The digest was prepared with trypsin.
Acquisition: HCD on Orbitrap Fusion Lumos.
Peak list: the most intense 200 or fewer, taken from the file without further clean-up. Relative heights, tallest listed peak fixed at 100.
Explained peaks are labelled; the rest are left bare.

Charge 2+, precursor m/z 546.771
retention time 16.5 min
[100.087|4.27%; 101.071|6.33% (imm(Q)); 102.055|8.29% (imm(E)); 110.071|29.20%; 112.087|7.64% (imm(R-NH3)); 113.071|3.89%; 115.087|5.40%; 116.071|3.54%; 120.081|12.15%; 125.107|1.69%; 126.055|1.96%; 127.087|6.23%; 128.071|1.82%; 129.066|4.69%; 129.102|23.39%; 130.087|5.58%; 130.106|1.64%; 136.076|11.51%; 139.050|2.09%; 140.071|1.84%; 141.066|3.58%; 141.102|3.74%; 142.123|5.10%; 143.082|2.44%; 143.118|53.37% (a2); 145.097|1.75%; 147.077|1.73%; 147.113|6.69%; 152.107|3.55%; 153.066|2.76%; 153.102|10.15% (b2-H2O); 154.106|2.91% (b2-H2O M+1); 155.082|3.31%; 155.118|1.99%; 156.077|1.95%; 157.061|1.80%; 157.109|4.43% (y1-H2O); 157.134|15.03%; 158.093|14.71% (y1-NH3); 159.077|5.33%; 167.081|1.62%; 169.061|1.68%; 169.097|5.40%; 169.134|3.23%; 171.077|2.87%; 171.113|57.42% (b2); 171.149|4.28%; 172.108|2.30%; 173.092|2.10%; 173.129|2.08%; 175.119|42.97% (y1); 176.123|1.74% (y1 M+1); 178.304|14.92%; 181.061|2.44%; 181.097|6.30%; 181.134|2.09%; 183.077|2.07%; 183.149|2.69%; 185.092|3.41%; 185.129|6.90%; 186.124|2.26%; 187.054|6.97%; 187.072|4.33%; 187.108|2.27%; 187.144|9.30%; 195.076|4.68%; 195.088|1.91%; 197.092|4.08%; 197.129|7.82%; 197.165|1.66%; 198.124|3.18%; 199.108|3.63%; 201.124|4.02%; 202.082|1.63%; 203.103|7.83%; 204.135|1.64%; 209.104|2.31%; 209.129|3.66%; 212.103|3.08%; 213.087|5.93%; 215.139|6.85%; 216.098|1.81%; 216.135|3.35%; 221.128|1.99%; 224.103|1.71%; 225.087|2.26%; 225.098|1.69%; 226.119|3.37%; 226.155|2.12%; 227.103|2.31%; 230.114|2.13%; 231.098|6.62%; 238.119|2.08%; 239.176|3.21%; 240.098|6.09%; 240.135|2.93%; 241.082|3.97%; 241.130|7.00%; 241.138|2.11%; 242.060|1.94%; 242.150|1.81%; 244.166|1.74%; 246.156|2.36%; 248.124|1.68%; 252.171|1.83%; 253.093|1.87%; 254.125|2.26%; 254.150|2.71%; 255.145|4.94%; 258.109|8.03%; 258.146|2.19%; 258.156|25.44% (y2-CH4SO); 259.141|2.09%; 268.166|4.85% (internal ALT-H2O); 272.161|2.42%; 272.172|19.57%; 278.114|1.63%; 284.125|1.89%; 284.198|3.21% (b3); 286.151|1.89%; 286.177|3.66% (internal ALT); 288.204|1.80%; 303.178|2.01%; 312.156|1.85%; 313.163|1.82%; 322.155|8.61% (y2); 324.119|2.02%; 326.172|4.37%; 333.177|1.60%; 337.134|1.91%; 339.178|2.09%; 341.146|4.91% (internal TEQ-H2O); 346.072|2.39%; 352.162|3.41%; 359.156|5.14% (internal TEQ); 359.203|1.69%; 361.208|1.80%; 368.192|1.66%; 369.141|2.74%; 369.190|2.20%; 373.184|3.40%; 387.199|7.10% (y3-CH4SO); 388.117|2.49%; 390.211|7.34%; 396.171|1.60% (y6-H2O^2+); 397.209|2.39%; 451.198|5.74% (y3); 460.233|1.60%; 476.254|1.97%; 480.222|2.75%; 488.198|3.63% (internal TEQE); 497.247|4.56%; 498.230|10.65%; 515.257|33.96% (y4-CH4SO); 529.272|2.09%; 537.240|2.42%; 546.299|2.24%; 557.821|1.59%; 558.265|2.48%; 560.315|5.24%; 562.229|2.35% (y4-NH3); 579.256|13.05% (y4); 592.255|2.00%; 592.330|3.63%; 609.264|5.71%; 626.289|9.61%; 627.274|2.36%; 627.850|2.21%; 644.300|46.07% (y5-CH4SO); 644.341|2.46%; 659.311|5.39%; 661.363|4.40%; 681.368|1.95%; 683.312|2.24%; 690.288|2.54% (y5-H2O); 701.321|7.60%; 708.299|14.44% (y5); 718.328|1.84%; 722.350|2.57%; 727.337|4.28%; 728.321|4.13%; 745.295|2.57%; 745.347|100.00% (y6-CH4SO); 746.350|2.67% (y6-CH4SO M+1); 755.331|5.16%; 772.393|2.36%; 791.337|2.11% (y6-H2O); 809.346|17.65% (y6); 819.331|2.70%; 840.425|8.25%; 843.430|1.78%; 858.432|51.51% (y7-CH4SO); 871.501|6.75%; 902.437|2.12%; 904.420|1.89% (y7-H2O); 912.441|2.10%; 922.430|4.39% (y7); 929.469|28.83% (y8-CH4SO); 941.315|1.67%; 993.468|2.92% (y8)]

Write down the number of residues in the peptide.
A total of 9 residues.

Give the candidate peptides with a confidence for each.
VALTEQEM[Oxidation]R (99%)

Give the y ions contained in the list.
y1, y2, y3, y4, y5, y6, y7 and y8.